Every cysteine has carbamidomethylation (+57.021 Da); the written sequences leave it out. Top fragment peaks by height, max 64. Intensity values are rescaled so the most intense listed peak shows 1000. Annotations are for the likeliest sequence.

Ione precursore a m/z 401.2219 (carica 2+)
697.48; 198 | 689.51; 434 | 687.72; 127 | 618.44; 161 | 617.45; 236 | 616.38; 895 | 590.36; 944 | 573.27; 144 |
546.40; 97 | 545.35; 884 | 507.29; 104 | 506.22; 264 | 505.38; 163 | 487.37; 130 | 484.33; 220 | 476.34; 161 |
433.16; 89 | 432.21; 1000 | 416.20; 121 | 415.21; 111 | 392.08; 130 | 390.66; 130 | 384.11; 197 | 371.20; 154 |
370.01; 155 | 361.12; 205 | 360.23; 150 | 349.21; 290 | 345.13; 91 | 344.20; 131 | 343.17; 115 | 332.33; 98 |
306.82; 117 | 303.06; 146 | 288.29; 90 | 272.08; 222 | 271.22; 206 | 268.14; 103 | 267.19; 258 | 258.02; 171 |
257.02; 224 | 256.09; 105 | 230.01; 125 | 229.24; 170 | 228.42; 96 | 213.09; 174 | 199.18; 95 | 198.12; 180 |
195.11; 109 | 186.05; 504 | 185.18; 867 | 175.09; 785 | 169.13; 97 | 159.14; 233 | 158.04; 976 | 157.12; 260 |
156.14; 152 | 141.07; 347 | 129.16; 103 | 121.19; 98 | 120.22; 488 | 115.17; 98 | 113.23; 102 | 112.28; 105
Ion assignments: 175.09: y(1), 361.12: y(2), 432.21: y(3), 545.35: y(4), 616.38: y(5), 257.02: b(3), 157.12: y(1)-H2O, 343.17: y(2)-H2O, 415.21: y(3)-NH3, 169.13: b(2)-NH3, 158.04: a(2), 344.20: y(6) 2+ or y(2)-NH3, 433.16: y(3) isotope, 546.40: y(4) isotope, 617.45: y(5) isotope
Proposed peptide: NAAIAWR
Estimated probability: 99%
Close rivals: none close
Mods: none
Molecular formula: C36H56N12O9
Intensity explained: 38%
Bond coverage: 5 of 6
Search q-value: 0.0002
Taxon: Methylorubrum extorquens
Precursor neutral mass: 800.429 Da

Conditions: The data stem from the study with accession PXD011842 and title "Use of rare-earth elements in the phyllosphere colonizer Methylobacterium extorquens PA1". The sample analysed here came from Methylorubrum extorquens PA1. Peptides were generated by digestion with trypsin. The instrument in this experiment was Orbitrap Fusion; ions were fragmented by HCD. Fragments were measured at unit resolution, so match them within 0.5 m/z.